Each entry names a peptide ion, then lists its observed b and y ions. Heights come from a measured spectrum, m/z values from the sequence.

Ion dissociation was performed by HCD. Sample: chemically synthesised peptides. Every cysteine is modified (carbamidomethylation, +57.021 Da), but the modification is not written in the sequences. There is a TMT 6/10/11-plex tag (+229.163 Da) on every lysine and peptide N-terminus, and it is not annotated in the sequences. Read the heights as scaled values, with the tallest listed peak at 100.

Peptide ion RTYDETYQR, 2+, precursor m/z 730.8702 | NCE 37
175.119 80 y_1+
383.208 22 b_4++
386.271 20 b_1+
466.241 11 y_3+
498.253 11 b_6++
567.289 37 y_4+
579.785 9 b_7++
643.814 25 b_8++
696.331 100 y_5+
765.409 96 b_4+
894.452 16 b_5+
974.421 14 y_7+
995.500 15 b_6+
1075.469 35 y_8+
1158.563 18 b_7+
1286.621 45 b_8+

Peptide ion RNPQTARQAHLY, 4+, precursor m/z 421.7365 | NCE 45
182.081 51 y_1+
193.639 47 b_1++
250.661 40 b_2++
295.165 9 y_2+
299.187 12 b_3++
351.875 100 b_7+++
363.216 28 b_4++
386.271 20 b_1+
394.562 36 b_8+++
413.740 27 b_5++
418.241 9 b_9+++
449.259 36 b_6++
463.927 2 b_10+++
500.314 20 b_2+
527.309 83 b_7++
591.339 17 b_8++
597.367 8 b_3+
626.857 16 b_9++
826.473 3 b_5+
897.510 5 b_6+

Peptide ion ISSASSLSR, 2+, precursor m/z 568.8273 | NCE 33
175.119 76 y_1+
262.151 8 y_2+
343.254 71 b_1+
375.235 4 y_3+
430.286 21 b_2+
462.267 5 y_4+
517.318 14 b_3+
549.299 8 y_5+
588.355 23 b_4+
620.336 13 y_6+
675.387 25 b_5+
707.368 20 y_7+
762.419 59 b_6+
794.400 100 y_8+
875.504 33 b_7+
962.536 34 b_8+

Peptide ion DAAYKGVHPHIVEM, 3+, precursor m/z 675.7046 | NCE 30
150.058 1 y_1+
279.101 1 y_2+
345.197 5 b_1+
416.234 1 b_2+
487.271 1 b_3+
491.253 1 y_4+
504.300 4 b_5++
532.811 11 b_6++
582.345 37 b_7++
650.874 100 b_8++
699.401 2 b_9++
725.365 7 y_6+
767.930 6 b_10++
824.472 1 b_11++
1163.682 1 b_7+

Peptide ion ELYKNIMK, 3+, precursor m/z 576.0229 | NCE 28
359.213 57 b_1+
376.276 52 y_1+
472.297 19 b_2+
496.813 67 b_4++
507.316 81 y_2+
546.354 38 y_5++
553.834 76 b_5++
610.376 100 b_6++
620.400 19 y_3+
627.886 43 y_6++
635.360 14 b_3+
675.896 33 b_7++
684.428 57 y_7++
734.443 14 y_4+
992.618 5 b_4+